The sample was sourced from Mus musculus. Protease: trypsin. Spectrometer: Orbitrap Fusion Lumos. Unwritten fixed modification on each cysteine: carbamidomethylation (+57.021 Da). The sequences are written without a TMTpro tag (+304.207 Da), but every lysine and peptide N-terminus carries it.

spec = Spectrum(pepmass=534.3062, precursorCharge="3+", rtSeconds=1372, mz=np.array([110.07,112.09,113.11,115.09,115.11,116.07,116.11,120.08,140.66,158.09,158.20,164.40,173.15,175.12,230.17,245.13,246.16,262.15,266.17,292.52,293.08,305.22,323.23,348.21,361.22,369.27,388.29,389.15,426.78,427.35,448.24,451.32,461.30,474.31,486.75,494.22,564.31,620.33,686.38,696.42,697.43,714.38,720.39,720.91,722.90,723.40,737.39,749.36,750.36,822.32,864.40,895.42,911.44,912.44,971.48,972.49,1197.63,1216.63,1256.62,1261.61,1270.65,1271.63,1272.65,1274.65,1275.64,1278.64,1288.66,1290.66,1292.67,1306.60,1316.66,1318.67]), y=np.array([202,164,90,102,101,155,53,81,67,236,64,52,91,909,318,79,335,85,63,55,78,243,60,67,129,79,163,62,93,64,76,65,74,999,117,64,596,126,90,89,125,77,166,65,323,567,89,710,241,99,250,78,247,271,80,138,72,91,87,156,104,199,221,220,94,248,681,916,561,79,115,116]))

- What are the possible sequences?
  1) KDCDIVSR, almost certain, 99%

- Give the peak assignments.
    112.09 immonium R-NH3
  158.09 y1-NH3
  175.12 y1
  245.13 y2-NH3
  262.15 y2
  305.22 intact tag
  361.22 y3
  369.27 b1 2+
  389.15 CDI internal
  426.78 b2 2+
  474.31 y4
  564.31 b4 2+
  749.36 y6
  864.40 y7

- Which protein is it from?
  CLIP-associating protein 1 (Clasp1, Q80TV8), residues 1207 to 1214.